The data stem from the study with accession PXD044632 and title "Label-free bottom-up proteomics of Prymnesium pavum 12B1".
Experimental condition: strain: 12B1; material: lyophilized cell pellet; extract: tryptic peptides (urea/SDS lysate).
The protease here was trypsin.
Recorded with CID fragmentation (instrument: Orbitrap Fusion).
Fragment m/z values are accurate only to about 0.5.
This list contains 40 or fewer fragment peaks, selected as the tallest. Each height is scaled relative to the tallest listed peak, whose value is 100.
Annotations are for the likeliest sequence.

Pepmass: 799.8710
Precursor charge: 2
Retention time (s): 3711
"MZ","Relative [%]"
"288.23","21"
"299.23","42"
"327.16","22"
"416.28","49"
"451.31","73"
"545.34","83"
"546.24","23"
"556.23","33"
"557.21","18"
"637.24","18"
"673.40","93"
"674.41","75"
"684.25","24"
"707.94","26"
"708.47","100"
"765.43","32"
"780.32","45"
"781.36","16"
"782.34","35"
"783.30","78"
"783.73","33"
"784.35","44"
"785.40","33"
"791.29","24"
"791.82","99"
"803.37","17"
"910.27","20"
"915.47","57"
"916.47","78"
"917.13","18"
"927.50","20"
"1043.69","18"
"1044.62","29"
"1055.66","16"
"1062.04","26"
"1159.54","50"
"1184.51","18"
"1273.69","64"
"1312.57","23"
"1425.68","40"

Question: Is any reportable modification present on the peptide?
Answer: Modifications to report: none.

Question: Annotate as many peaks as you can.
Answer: y2 +LR 288.23, y3 +Q 416.28, y4 +E 545.34, y5 +Q 673.40, y7 +LE 915.47, y8 +Q 1043.69, y10++ +ND 637.24, b2 +YY 327.16, b4 +ND 556.23, b5 +Q 684.25, b6-NH3 780.32, a2 299.23, y4 13C 546.24, b6-NH3 13C 781.36

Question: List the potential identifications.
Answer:
- YYNDQLEQEQLR (99%)